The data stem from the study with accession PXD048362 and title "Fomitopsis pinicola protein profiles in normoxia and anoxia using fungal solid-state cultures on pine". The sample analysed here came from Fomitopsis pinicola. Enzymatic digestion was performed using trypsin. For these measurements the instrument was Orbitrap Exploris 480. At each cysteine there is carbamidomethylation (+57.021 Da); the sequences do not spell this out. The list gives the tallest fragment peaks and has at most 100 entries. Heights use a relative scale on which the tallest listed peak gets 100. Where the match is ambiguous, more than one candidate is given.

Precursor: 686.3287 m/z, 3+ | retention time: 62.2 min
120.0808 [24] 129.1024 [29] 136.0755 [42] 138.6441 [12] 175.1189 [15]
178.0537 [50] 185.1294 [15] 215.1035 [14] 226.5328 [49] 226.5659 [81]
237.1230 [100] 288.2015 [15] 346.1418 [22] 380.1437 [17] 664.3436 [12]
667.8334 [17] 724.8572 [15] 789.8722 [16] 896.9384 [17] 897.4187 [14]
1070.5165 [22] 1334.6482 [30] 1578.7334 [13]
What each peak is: 136.0755 (imm(Y)), 175.1189 (y1), 215.1035 (internal-DV), 237.1230 (a2), 346.1418 (internal-DVM), 380.1437 (b3), 664.3436 (y5), 667.8334 (y10++), 789.8722 (y12++), 896.9384 (y14++), 1070.5165 (y8), 1334.6482 (y10), 1578.7334 (y12)
Candidate sequences:
1. TYDVMITYDKYYQTPR - 0.90
Mods: none
Calculated monoisotopic mass: 2055.9612 Da
Bond coverage: 7 of 15
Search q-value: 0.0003
Order not shown by the fragments: T1-Y2, M5-I6, T7-Y8, D9-Y11, Y12-P15